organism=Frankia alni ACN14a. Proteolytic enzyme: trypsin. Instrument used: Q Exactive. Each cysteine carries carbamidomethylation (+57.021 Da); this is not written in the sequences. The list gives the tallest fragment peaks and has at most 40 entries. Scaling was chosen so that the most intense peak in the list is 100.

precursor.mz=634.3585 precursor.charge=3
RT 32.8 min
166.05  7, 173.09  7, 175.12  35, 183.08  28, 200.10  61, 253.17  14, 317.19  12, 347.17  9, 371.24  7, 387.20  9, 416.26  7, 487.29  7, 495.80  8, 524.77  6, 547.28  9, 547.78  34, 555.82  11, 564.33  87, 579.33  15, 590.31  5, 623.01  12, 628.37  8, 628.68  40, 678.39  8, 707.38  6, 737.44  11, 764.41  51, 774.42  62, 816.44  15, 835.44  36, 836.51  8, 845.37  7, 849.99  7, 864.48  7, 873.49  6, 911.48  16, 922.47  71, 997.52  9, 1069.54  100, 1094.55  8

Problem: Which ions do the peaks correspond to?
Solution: y1 = 175.12 | y3 = 371.24 | y8 2+ = 495.80 | y9 2+ = 564.33 | y11 2+ = 678.39 | y13 2+ = 816.44 | b6 = 774.42 | b7 = 911.48 | b8 2+ = 524.77 | y6-NH3 = 737.44 | y7-NH3 = 836.51 | y8-NH3 2+ = 487.29 | y9-NH3 2+ = 555.82 | b2-NH3 = 253.17 | prec-NH3 3+ = 628.68

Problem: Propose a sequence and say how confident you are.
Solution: LRFELDHHVNLRPVR, probability 99%
Further peaks fit a co-eluting peptide: AQFSAGQYVAAR (2+, m/z 634.82): b2 = 200.10 | y3 = 317.19 | b3 = 347.17 | y4 = 416.26 | y5 = 579.33 | y6 = 707.38 | y7 = 764.41 | y8 = 835.44 | y9 = 922.47 | y10 = 1069.54